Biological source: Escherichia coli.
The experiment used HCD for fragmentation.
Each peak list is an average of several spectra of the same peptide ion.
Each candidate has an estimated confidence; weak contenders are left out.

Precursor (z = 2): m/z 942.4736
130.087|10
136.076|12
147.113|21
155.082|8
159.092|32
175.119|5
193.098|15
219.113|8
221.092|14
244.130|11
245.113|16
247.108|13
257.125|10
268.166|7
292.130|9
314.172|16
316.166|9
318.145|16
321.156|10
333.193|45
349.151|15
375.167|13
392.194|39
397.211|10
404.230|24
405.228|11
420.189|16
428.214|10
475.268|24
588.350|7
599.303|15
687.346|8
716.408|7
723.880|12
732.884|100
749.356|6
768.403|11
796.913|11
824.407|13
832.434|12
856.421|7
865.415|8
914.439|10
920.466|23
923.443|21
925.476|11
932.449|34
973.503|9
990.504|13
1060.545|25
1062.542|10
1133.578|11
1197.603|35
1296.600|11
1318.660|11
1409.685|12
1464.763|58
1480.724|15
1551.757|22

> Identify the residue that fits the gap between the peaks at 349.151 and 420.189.
Delta = 71.038; match: alanine (A) (residue mass 71.037).

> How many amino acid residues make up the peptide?
The peptide is 18 residues long.

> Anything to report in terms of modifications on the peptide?
Modifications to report: none.

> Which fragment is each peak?
147.113 [y1], 333.193 [y2], 404.230 [y3], 475.268 [y4], 588.350 [y5], 716.408 [y6], 1060.545 [y9], 1197.603 [y10], 599.303 [y10++], 1464.763 [y13], 732.884 [y13++], 768.403 [y14++], 796.913 [y15++], 832.434 [y16++], 221.092 [b2], 292.130 [b3], 349.151 [b4], 420.189 [b5], 687.346 [b8], 824.407 [b9], 1296.600 [b13], 1409.685 [b14], 1480.724 [b15], 1551.757 [b16], 130.087 [y1-NH3], 316.166 [y2-NH3], 723.880 [y13-H2O++], 193.098 [a2], 321.156 [a4], 392.194 [a5], 155.082 [internal-PG], 268.166 [internal-PGI], 405.228 [internal-PGIH], 136.076 [imm. Y], 159.092 [imm. W]

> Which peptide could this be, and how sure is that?
GYAGAPGIHSQEQIAAWK (prob. 99%)

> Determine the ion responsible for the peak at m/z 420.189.
At m/z 420.189: b5, corresponding to the first 5 residues (GYAGA), charge 1+.

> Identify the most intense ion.
m/z 732.884 is y13++: the last 13 residues (PGIHSQEQIAAWK), charge 2+.

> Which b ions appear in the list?
b2, b3, b4, b5, b8, b9, b13, b14, b15 and b16.

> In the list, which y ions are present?
y1, y2, y3, y4, y5, y6, y9, y10, y13, y14, y15 and y16.